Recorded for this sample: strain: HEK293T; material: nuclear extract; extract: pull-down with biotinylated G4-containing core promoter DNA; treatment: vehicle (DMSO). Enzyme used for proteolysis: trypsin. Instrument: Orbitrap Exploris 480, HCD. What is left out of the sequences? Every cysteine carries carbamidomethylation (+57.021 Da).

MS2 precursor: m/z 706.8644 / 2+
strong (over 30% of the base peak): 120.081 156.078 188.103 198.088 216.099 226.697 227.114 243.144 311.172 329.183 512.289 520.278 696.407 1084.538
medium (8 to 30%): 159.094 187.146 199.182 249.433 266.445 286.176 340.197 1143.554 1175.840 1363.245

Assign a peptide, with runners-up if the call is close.
NTIEMQAITALAH (confidence 0.99)

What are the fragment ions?
y1 156.078; y2 227.114; y3 340.197; y5 512.289; y7 696.407; y10 1084.538; b2 216.099; b3 329.183; b2-H2O 198.088; b3-H2O 311.172; a2 188.103; internal AIT 286.176